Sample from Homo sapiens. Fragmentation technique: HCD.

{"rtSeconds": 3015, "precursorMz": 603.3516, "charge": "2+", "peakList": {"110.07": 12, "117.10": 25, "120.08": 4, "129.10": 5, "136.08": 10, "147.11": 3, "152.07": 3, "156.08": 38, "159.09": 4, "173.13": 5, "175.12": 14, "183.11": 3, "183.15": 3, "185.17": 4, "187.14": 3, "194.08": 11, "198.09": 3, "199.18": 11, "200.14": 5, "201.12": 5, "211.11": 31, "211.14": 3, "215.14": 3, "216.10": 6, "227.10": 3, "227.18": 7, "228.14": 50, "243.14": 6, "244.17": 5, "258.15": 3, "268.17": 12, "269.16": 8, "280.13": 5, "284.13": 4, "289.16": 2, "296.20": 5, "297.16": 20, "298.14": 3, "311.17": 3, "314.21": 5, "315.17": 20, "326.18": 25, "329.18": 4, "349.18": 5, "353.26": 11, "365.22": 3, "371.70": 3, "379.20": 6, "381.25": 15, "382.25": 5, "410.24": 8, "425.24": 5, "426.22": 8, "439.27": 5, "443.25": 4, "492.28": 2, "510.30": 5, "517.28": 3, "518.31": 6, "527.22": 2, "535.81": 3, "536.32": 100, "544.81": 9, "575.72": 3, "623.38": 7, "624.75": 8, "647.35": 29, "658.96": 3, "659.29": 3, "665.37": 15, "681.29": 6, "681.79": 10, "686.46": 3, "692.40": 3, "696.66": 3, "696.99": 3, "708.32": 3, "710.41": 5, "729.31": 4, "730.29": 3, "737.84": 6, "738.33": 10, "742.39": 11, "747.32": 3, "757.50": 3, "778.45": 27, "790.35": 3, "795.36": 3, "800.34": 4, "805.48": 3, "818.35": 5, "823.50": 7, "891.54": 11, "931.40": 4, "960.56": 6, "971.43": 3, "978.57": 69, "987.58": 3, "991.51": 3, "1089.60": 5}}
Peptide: VQSLLEPLGLH, firm
Modified residues: none | Molecular formula: C55H92N14O16 | Calculated monoisotopic mass: 1204.6816 Da | Precursor mass error: +5.9 ppm | Backbone bonds with an ion: 9 of 10 | Species: Homo sapiens | Observed mass: 1204.689 Da | Order not fixed by the main ion series: V1-Q2
Peak annotations:
- 110.07: immonium H
- 156.08: y1
- 173.13: int. SL-CO
- 183.11: int. SL-H2O
- 183.15: int. PL-CO
- 198.09: int. QS-H2O
- 199.18: int. LL-CO
- 200.14: a2
- 201.12: int. SL
- 211.11: b2-NH3
- 211.14: int. PL
- 215.14: int. LE-CO
- 216.10: int. QS
- 227.10: int. EP
- 227.18: int. LL
- 228.14: b2
- 243.14: int. LE
- 268.17: int. PLG
- 269.16: y2
- 296.20: int. SLL-H2O
- 297.16: b3-H2O
- 298.14: b3-NH3
- 311.17: int. QSL-H2O
- 314.21: int. SLL
- 315.17: b3
- 326.18: y3
- 329.18: int. QSL
- 381.25: int. PLGL
- 410.24: b4-H2O
- 439.27: y4
- 443.25: int. SLLE
- 536.32: y5
- 544.81: y10-H2O^2
- 647.35: y6-H2O
- 665.37: y6
- 778.45: y7
- 891.54: y8
- 960.56: y9-H2O
- 978.57: y9
- 1089.60: y10-NH3